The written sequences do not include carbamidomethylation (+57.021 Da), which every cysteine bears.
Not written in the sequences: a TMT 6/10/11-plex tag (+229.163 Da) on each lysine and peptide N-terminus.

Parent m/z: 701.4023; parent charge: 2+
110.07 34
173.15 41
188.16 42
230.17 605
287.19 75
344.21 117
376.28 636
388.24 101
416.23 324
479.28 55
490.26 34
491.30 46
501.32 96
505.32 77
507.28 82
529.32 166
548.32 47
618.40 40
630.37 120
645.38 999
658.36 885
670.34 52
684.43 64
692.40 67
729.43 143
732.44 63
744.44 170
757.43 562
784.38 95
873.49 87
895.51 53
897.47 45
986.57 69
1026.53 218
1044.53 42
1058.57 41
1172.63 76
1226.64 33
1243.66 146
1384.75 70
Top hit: GEIEVPGDK
Confidence: 0.99
Mods: only the fixed ones | Formula: C56[13C]8H106N12[15N]2O20 | Theoretical neutral mass: 1400.7917 Da | Mass error: -1.2 ppm | Bond coverage: 8 of 8 | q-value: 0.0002 | Taxon: Staphylococcus aureus | Order not shown by the fragments: none
Ion assignments: [(230.17, "cleaved tag"), (287.19, "b1"), (376.28, "y1"), (388.24, "a2"), (416.23, "b2"), (491.30, "y2"), (501.32, "a3"), (529.32, "b3"), (548.32, "y3"), (630.37, "a4"), (645.38, "y4"), (658.36, "b4"), (692.40, "p-H2O²⁺"), (729.43, "a5"), (744.44, "y5"), (757.43, "b5"), (873.49, "y6"), (986.57, "y7"), (1026.53, "b8")]

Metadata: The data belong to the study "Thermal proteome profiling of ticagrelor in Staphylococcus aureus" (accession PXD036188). Sample species: Staphylococcus aureus. Sample conditions: tmt mix: ticagrelor doses and temperatures (2D thermal proteome profiling). The protease used was trypsin. Measurements were performed with Q Exactive as the instrument.